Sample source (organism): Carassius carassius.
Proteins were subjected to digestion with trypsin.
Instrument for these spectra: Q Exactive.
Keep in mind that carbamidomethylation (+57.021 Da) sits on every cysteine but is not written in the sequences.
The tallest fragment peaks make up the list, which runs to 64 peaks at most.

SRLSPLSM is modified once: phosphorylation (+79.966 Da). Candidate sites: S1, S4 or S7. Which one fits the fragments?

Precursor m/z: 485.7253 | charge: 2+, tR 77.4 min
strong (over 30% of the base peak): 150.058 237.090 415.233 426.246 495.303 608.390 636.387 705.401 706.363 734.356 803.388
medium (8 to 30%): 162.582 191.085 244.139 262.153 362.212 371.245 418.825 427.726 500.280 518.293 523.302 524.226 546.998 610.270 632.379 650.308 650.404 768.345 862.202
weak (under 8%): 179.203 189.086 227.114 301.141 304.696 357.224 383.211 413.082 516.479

The site turns out to be S4: SRLS(ph)PLSM. The assignment to S4 agrees with b2 at 244.139 and b3 at 357.224, while the assignment to S1 does not. y2 at 237.090, b4 at 524.226 and b6 at 734.356: consistent with S4, not with S7.

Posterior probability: 99%
Interpreted peaks: 150.058 -> y1; 227.114 -> b2-NH3; 237.090 -> y2; 244.139 -> b2; 262.153 -> b5-H3PO4^2; 357.224 -> b3; 362.212 -> b7-H3PO4^2; 426.246 -> b4-H3PO4; 523.302 -> b5-H3PO4; 524.226 -> b4; 636.387 -> b6-H3PO4; 706.363 -> a6; 734.356 -> b6; 803.388 -> b7-H2O